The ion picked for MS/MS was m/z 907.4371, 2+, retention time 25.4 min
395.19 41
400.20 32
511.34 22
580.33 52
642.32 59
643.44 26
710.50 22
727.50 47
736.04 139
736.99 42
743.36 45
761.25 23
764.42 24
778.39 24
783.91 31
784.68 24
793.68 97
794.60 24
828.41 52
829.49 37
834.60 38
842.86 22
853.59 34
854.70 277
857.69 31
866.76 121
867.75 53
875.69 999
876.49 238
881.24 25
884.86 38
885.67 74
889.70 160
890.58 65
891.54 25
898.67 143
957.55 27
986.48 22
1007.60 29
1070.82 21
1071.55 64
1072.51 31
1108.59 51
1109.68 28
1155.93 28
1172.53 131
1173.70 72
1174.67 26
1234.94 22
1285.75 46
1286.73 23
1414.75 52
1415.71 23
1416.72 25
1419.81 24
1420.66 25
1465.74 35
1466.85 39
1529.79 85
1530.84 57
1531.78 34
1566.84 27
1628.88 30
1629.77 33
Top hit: [Carbamidomethyl]-KVDEITNETM[Oxidation]GQFTK
Estimated confidence: moderate
Other candidates: K[Carbamidomethyl]VDEITNETM[Oxidation]GQFTK [very weak]
Explained peaks, taking the likeliest candidate:
ion	m/z
y3	395.19
b3	400.20
b4-H2O	511.34
y5	580.33
b5	642.32
y6	727.50
b6	743.36
y7	828.41
prec-H2O^2+	898.67
y8	957.55
b8	986.48
y9	1071.55
y9 iso1	1072.51
y10	1172.53
y10 iso1	1173.70
y11	1285.75
y11 iso1	1286.73
y12	1414.75
y12 iso1	1415.71
b12	1419.81
b12 iso1	1420.66
y13	1529.79
y13 iso1	1530.84
b13	1566.84
y14	1628.88
y14 iso1	1629.77

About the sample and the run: The sample was taken from Bacillus subtilis subsp. subtilis str. 168. Recorded for this sample: strain: 168 trp+; material: cells (intracellular proteins); extract: Lys-C digest; method: LTQ Orbitrap Elite, CID. MS/MS fragmentation: CID. Expect fragment mass errors of up to 0.5 m/z.